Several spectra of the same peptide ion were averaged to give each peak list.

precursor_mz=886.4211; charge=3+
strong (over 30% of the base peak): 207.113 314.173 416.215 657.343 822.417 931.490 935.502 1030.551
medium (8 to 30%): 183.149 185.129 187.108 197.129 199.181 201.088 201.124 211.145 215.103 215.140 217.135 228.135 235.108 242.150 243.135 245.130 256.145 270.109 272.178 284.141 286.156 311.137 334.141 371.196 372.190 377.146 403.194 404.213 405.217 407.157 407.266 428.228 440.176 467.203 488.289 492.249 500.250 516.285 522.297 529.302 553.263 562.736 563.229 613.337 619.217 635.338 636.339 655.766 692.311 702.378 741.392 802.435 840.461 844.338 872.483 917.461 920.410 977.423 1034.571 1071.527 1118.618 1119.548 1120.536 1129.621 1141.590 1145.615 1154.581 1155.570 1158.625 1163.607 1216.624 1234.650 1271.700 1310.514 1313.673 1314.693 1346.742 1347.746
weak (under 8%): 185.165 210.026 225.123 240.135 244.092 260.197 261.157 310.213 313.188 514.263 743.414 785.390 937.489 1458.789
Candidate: ANSGHPGAPMGM[+15.9949]ADIAEVLWNDFLK, 0.98
Theoretical neutral mass: 2656.2414 Da | Explained intensity: 29% | Bonds covered: 16 of 24 | From protein: Transketolase 2 (tktB, P33570)
Peak assignments: y2 (260.197); y3 (407.266); y4 (522.297); y5 (636.339); y6 (822.417); y7 (935.502); y8 (1034.571); y9 (1163.607); y10 (1234.650); y11 (1347.746); b5 (467.203); b7++ (311.137); b8 (692.311); b10 (920.410); b11 (977.423); b12++ (562.736); b14 (1310.514); b14++ (655.766); y6-NH3++ (403.194); y9-H2O (1145.615); y10-H2O (1216.624); y21-H2O++ (1155.570); a3 (245.130); int IAE (314.173); int ADIA (371.196); int NDF (377.146); int WNDF (563.229); int PMGM[+15.9949]AD (619.217)

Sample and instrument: Organism(s): Escherichia coli. Fragmentation technique: HCD.